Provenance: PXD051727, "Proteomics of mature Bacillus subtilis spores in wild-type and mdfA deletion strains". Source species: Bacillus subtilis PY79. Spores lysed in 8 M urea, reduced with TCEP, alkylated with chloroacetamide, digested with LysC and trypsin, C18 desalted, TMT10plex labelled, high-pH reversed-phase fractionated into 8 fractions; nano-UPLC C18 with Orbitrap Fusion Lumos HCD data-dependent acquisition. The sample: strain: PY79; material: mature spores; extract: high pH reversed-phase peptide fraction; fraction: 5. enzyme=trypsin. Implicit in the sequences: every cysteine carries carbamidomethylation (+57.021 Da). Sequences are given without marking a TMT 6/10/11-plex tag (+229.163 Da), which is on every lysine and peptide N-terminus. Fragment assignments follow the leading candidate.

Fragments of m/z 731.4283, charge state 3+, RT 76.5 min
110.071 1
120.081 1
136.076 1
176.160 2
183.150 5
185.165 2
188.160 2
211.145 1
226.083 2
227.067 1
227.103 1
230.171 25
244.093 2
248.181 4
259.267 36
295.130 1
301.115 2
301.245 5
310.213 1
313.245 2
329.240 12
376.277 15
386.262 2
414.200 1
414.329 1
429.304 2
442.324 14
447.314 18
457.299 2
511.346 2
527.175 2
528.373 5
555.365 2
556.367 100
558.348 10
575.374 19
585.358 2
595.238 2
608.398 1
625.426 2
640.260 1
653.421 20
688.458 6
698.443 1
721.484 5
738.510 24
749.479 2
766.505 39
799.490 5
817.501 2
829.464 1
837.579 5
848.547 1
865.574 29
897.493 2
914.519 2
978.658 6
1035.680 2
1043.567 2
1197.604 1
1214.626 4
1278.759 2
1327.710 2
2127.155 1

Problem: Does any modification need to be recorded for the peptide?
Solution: Yes, namely ammonia loss on N11.

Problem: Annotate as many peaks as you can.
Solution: 556.37 (b3), 766.51 (b5), 865.57 (b6), 230.17 (tag ion), 738.51 (a5), 653.42 (b4), 575.37 (y3), 447.31 (y2), 376.28 (y1), 442.32 (b2), 329.24 (b1), 558.35 (y3-NH3), 978.66 (b7), 688.46 (y4), 799.49 (y5-H2O), 301.25 (a1), 837.58 (a6), 183.15 (internal-PI-CO), 528.37 (a3), 1214.63 (y9), 914.52 (y6), 244.09 (internal-NE), 1035.68 (b8), 817.50 (y5), 897.49 (y6-NH3), 301.12 (internal-GNE), 1327.71 (y10), 226.08 (internal-NE-H2O), 1278.76 (b10), 749.48 (b5-NH3), 429.30 (y2-H2O), 625.43 (a4), 1043.57 (y7), 227.07 (internal-EN[-17.0265]), 211.15 (internal-PI), 310.21 (internal-PIV), 1197.60 (y9-NH3), 414.33 (a2), 414.20 (internal-IGNE), 848.55 (b6-NH3)

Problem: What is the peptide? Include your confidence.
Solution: VLNPIVIGNEN[-17.0265]EIQAK (90%)